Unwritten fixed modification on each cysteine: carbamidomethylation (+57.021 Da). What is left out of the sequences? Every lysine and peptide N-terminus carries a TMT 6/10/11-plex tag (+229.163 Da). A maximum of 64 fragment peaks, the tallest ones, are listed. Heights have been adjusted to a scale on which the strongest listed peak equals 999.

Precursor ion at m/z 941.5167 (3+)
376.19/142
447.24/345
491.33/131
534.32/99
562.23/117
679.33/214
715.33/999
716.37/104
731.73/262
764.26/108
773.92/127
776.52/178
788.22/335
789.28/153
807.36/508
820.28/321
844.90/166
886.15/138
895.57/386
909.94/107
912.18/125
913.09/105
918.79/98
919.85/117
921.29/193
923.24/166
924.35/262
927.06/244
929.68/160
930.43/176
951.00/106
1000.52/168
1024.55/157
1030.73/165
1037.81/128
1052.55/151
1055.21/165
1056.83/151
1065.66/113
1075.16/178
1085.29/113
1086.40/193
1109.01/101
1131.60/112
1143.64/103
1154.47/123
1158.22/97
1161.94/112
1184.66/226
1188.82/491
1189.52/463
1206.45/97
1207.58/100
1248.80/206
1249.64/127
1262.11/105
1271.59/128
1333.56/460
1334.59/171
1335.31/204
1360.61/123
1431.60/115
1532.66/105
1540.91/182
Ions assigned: no ion series assigned
Peptide call: no peptide assigned

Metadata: The sample originates from Mus musculus. Sample details: material: liver; strain: Collaborative Cross inbred strains (mixed); mixed: 10 Collaborative Cross mice of both sexes plus pooled reference channel. The protease here was trypsin. Recorded with CID fragmentation (instrument: Orbitrap Fusion Lumos). Low-resolution MS/MS; allow 0.5 m/z on fragment masses.